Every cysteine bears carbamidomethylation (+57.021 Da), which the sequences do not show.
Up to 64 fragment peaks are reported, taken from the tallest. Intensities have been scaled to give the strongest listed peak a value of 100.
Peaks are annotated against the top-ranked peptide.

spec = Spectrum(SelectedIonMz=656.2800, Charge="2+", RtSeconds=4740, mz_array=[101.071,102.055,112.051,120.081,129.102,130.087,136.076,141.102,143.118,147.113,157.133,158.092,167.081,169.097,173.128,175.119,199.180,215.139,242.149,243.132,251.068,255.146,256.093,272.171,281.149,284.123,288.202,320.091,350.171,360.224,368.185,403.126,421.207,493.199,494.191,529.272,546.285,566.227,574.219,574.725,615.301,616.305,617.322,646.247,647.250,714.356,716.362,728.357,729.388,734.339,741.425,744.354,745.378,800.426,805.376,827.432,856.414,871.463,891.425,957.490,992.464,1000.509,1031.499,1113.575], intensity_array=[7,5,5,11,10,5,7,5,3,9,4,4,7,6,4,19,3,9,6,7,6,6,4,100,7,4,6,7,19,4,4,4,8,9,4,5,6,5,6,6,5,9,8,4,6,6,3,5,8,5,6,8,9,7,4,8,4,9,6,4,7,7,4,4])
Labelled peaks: {"175.119": "y1", "272.171": "y2", "615.301": "y5", "744.354": "y6", "891.425": "y7", "992.464": "y8", "320.091": "b3", "158.092": "y1-NH3", "255.146": "y2-NH3", "256.093": "b3-CH4SO", "403.126": "b4-H2O", "102.055": "Imm-E", "120.081": "Imm-F"}
Call: DGM(+15.99)TFEDLDPR - 0.99
Modified residues: oxidation on M3; Monoisotopic mass: 1310.5449 Da; Backbone bonds with an ion: 6 of 10; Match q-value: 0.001; Protein match: Aldehyde dehydrogenase domain-containing protein (D9Q98_006251, A0A9D4TXA8); Position in protein: 42-52; Organism: Chlorella vulgaris; Precursor neutral mass: 1310.545 Da; Residues whose order the peaks leave open: D1-M3, D7-D9

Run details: Source species: Chlorella vulgaris. The sample: material: whole cells; treatment: spark discharge; extract: pellet; time: directly processed. Enzymatic digestion was performed using trypsin. Recorded with HCD fragmentation (instrument: Q Exactive).